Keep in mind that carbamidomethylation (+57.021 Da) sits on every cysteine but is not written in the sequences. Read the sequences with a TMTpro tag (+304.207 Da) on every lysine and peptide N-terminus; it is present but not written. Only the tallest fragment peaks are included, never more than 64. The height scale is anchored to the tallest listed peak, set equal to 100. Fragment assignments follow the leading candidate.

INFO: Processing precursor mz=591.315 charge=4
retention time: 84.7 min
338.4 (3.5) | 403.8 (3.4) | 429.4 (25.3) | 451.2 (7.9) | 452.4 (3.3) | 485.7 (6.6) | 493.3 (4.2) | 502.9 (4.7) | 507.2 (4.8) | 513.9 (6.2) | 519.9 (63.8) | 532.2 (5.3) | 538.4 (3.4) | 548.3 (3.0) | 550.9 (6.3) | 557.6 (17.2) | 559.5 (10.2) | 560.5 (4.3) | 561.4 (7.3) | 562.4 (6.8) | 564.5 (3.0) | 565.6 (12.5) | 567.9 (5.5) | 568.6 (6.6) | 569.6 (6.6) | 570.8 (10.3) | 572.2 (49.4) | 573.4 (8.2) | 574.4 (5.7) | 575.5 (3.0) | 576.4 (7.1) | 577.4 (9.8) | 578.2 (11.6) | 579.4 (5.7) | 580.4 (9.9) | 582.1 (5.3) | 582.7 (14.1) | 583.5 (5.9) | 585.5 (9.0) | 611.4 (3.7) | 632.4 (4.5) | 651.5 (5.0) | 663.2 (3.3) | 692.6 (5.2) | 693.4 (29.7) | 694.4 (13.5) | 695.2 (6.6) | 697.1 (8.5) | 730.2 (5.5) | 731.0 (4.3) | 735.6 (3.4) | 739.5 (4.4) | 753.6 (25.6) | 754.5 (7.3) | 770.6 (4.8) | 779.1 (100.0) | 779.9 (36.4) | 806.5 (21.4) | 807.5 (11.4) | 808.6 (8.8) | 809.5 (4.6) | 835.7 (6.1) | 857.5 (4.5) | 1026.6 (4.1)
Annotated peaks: 429.4 [y8++] | 507.2 [b2] | 519.9 [y15+++] | 557.6 [y16+++] | 561.4 [y5] | 582.7 [y11++] | 632.4 [y6] | 651.5 [y12++] | 693.4 [b4] | 694.4 [b4 isotope] | 697.1 [b11++] | 753.6 [b12++] | 779.1 [y15++] | 806.5 [b5] | 807.5 [b5 isotope] | 835.7 [y16++] | 857.5 [y8]
Peptide: SDSVLPASHGHLPQAGSLER, 0.99
Modifications: only the fixed ones
Monoisotopic mass: 2361.2362 Da
Intensity explained: 50%
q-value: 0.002
From protein: Misshapen-like kinase 1 (MINK1, Q8N4C8)
Species: Homo sapiens

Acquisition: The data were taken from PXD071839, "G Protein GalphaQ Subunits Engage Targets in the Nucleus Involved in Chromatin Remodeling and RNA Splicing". Sample origin: Homo sapiens. The sample: strain: HEK293A; material: cells; extract: streptavidin pulldown of biotinylated proteins; multiplexed conditions: Galphaq(Q209L)-TurboID, Galphaq(wild type)-TurboID, TurboID-CaaX control. Peptides were produced with trypsin as the protease. The measurements used Orbitrap Fusion as the mass spectrometer and CID for fragmentation. Fragment m/z values are accurate only to about 0.5.